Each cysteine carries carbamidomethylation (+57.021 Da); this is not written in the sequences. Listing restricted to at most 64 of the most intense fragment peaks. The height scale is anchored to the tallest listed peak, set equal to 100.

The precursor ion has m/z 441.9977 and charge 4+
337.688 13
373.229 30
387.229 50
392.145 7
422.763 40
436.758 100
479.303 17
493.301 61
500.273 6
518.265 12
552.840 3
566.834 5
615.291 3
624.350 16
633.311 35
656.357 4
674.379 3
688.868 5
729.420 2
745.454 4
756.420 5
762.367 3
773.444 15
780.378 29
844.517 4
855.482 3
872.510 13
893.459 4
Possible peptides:
- RRPYTVVLFDEIEK [99%]
PTMs: none
Molecular formula: C81H129N21O23
Theoretical neutral mass: 1763.9570 Da
Matched intensity: 78%
Bond coverage: 7 of 13
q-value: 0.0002
Order not shown by the fragments: R1-T5, I12-K14
Marked peaks: 436.76: b7++; 493.30: b8++; 387.23: b6++; 633.31: y5+; 780.38: y6+; 624.35: b10++; 773.44: b6+; 872.51: b7+; 337.69: b5++; 392.15: int FDE; 500.27: y4-H2O+; 566.83: b9++; 756.42: b6-NH3+; 688.87: b11++; 893.46: y7+; 844.52: a7+; 656.36: b5-H2O+; 855.48: b7-NH3+; 762.37: y6-H2O+; 674.38: b5+; 615.29: y5-H2O+

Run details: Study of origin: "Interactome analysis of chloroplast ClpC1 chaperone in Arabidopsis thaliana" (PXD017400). The sample was sourced from Arabidopsis thaliana. Sample details: material: rosette leaf, StrepTactin affinity eluate. The digestion used trypsin. The mass spectrometer used for acquisition was Q Exactive.